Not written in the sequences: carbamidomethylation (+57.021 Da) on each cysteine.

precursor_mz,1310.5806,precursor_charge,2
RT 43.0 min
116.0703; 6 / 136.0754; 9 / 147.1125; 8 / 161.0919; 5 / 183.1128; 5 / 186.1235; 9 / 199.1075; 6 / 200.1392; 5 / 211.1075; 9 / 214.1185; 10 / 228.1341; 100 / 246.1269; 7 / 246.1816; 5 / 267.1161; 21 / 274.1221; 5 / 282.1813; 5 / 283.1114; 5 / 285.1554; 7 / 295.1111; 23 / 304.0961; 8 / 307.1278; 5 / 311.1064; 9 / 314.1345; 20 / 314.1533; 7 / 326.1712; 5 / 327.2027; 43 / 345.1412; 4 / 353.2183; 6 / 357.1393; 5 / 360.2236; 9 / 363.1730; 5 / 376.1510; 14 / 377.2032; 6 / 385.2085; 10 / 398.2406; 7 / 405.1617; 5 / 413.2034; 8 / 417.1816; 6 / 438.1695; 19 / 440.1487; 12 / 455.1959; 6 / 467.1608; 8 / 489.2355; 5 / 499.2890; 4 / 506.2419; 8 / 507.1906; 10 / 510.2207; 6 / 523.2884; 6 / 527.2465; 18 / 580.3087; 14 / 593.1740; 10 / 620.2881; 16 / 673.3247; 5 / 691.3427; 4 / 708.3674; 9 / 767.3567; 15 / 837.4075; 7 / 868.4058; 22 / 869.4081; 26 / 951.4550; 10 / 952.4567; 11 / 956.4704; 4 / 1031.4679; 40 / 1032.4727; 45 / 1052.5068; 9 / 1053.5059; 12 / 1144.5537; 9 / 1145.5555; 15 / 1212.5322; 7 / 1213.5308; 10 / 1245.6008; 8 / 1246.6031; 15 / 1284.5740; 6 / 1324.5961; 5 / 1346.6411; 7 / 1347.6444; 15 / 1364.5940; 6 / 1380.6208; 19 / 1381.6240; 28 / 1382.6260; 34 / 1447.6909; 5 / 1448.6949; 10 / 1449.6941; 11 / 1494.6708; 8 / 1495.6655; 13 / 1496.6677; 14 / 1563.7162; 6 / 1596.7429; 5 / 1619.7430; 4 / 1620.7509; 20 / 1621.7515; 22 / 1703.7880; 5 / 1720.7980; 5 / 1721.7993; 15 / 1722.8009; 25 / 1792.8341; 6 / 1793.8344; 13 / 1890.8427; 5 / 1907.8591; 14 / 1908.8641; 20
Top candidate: MYEFLPTDVNPTCTNEQGYNVK
Est. probability: 90%
Chemical formula: C114H170N28O39S2; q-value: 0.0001; Precursor neutral mass: 2619.147 Da
Assignments: b2 (295.11); a2 (267.12); y5 (580.31); y8 isotope (952.46); y8 (951.46); y10 isotope (1213.53); Imm-Y (136.08); y9 (1052.51); y3 (360.22); y6 (708.37); y1 (147.11); y7 (837.41); y10 (1212.53); y4 (523.29); y2 (246.18); y6-NH3 (691.34)

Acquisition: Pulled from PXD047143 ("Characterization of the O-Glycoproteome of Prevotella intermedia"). The sample comes from Prevotella intermedia ATCC 25611 = DSM 20706. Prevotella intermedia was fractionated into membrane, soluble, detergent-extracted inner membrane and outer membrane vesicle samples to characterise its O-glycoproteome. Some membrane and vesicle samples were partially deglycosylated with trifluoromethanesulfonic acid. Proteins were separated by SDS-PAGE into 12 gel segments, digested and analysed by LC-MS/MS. The sample was digested using trypsin. Mass spectrometer used: Orbitrap Fusion Lumos.